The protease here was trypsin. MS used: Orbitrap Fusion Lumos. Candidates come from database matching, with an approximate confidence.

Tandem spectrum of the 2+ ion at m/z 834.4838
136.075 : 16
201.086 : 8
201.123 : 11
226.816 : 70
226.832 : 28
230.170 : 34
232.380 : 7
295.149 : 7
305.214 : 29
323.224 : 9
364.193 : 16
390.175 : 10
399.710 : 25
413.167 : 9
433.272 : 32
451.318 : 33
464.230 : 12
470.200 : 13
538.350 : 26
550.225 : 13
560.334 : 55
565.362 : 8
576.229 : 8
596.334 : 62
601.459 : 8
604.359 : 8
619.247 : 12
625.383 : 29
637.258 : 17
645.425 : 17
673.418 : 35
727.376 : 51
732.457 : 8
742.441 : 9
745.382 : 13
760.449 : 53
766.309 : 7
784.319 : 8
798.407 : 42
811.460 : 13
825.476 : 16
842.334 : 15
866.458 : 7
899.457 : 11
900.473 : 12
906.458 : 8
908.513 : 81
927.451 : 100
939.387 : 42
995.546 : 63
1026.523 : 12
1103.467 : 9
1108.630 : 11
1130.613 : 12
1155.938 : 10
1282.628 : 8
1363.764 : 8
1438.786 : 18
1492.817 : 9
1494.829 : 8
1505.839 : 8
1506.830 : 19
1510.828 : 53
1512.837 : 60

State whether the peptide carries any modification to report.
Yes, modified as follows: a TMTpro tag on the N-terminus and a TMTpro tag on K10.

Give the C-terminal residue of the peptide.
That is lysine (K).

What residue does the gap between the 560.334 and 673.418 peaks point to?
They sit 113.084 apart, and that matches leucine or isoleucine (L/I) (residue mass 113.084).

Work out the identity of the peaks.
451.318 y1 +K(tmtpro); 538.350 y2 +S; 625.383 y3 +S; 811.460 y4 +W; 908.513 y5 +P; 995.546 y6 +S; 1108.630 y7 +I; 560.334 b3 +(tmtpro)-PGT; 673.418 b4 +I; 760.449 b5 +S; 1130.613 b8 +PWS; 596.334 y8-H2O++; 742.441 b5-H2O; 645.425 a4; 732.457 a5; 825.476 precursor-H2O++; 305.214 whole tag

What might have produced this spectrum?
(tmtpro)-PGTISPWSSK(tmtpro)
Certainty: very strong
Other candidates: none close

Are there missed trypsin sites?
Zero.

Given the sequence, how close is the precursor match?
Against the calculated m/z of 834.4843, the error is -0.5 ppm.

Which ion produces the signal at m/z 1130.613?
m/z 1130.613, ion b8, the first 8 residues (PGTISPWS), charge 1+.

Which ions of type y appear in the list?
y1, y2, y3, y4, y5, y6 and y7.